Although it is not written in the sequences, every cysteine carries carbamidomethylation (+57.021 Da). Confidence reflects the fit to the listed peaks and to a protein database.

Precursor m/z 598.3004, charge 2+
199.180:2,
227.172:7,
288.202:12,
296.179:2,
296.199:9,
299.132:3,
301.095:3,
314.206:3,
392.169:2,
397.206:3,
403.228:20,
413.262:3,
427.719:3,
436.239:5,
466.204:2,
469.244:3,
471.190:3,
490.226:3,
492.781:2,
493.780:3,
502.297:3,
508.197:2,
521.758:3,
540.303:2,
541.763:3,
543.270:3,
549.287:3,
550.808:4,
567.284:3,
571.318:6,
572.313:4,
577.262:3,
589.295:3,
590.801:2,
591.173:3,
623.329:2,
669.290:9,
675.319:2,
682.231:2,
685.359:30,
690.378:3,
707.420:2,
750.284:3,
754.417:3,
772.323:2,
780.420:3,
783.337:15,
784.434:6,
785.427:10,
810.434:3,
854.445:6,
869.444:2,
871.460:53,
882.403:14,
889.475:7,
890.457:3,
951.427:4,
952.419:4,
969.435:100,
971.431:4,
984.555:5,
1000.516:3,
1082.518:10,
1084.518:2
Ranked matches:
1. IISVNS[Phospho]VDLR | 0.99
Modified residues: phosphorylation on S6
Chemical formula: C48H87N14O19P
Matched intensity: 67%
Cleavages seen: 8 of 9
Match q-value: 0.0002
From protein: Disks large homolog 1 (DLG1, Q12959)
Protein positions: 512-521
Organism: Homo sapiens
Residues the ladder does not order: L9-R10
Interpreted peaks:
- a2+, 199.180
- b2+, 227.172
- y2+, 288.202
- b3+, 314.206
- y6++, 392.169
- y3+, 403.228
- y4+, 502.297
- y9++, 541.763
- y5-H3PO4+, 571.318
- precursor-H2O++, 589.295
- y5+, 669.290
- y6-H3PO4+, 685.359
- y6+, 783.337
- y7-H3PO4+, 784.434
- b8-H3PO4+, 810.434
- y8-H3PO4+, 871.460
- y7+, 882.403
- y8-H2O+, 951.427
- y8+, 969.435
- y9+, 1082.518

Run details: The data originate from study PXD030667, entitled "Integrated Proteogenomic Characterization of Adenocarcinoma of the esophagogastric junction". Sample organism: Homo sapiens. Proteins were digested with trypsin. The instrument in this experiment was autoflex.